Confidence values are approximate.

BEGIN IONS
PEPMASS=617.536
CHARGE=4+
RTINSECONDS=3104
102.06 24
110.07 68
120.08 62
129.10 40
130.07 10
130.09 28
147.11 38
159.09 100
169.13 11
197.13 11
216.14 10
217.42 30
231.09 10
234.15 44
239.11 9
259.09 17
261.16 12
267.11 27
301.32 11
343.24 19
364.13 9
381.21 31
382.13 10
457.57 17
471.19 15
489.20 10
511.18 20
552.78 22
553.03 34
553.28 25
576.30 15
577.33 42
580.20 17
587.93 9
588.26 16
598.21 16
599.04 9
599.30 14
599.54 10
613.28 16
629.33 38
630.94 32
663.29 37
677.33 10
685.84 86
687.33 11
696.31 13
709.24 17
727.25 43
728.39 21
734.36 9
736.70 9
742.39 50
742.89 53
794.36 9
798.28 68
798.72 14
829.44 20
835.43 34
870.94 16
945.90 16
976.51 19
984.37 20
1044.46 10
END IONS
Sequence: HEDESEAWLHRQNEEPVFSK
Confidence in the match: 99%
Formula: C107H155N31O37; Theoretical neutral mass: 2466.1200 Da; Intensity explained: 73%; Bonds covered: 15 of 19; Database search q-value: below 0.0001; Source protein: A-type potassium channel modulatory protein DPP6 (Dpp6, Q9Z218); Residues: 361-380; Measured neutral mass: 2466.115 Da
Explained peaks: 102.06 (Imm-E); 110.07 (Imm-H); 120.08 (Imm-F); 129.10 (y1-H2O); 130.09 (y1-NH3); 147.11 (y1); 159.09 (Imm-W); 169.13 (int(PV-CO)); 197.13 (int(PV)); 216.14 (y2-H2O); 234.15 (y2); 239.11 (a2); 267.11 (b2); 364.13 (b6(2+)); 381.21 (y3); 382.13 (b3); 457.57 (y11(3+)); 511.18 (b4); 577.33 (y5); 580.20 (b5-H2O); 587.93 (b14(3+)); 588.26 (b14(3+)+i); 598.21 (b5); 613.28 (p-NH3(4+)); 630.94 (b15(3+)); 663.29 (b16(3+)); 677.33 (y11-NH3(2+)); 685.84 (y11(2+)); 696.31 (b17(3+)); 709.24 (b6-H2O); 727.25 (b6); 742.39 (y12(2+)); 742.89 (y12(2+)+i); 798.28 (b7); 835.43 (y7); 870.94 (y14(2+)); 945.90 (b15(2+)); 984.37 (b8)
Another precursor seems to contribute: EEFTVNGDPVK (2+), giving 259.09 (b2); 343.24 (y3); 629.33 (y6); 728.39 (y7); 829.44 (y8); 976.51 (y9)

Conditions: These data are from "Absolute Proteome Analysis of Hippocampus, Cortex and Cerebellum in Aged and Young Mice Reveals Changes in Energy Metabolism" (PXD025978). Sample from Mus musculus. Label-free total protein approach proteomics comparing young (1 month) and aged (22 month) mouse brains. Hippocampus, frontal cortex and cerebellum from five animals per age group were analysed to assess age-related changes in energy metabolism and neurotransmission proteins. Recorded for this sample: strain: C57BL/10J; extract: SDS lysate, MED FASP LysC and trypsin digest. Proteolytic enzyme: trypsin. Recorded with HCD fragmentation (instrument: Q Exactive HF).